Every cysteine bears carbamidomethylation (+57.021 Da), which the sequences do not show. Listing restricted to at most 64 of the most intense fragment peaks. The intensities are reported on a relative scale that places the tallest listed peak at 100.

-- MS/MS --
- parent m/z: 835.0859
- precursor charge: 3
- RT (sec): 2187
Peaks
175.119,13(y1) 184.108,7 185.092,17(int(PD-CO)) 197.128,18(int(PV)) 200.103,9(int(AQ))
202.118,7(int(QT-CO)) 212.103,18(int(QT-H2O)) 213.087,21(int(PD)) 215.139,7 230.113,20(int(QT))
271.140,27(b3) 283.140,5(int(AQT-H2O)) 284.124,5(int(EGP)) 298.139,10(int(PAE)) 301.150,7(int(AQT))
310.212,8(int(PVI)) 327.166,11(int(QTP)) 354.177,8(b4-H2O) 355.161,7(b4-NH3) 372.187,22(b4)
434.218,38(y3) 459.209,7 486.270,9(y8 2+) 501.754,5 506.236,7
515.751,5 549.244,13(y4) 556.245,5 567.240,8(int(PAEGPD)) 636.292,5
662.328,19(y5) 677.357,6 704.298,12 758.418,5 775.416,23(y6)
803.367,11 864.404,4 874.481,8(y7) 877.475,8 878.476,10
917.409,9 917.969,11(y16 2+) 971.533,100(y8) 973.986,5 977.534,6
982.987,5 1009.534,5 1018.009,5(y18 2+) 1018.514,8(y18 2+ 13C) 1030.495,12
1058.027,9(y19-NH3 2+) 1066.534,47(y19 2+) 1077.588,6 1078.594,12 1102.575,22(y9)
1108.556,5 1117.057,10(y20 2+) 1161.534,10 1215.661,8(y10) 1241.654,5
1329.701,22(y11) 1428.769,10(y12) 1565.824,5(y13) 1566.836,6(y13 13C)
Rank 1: AAQTPAEGPDHVNLMPVILDCVR, probability 0.99
Chemical formula: C107H175N31O34S2; Calculated monoisotopic mass: 2502.2359 Da; Error: -0.0 ppm; Backbone bonds with an ion: 16 of 22; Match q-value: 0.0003; Source protein: Methylmalonyl-CoA mutase domain-containing protein (HMPREF9453_01381, H1D193); Location: 506-528; Stretches of unproven order: A1-Q3, A6-E7, G8-D10, C21-V22

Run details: Enzymatic digestion was performed using trypsin. Acquisition details: instrument Q Exactive, fragmentation HCD.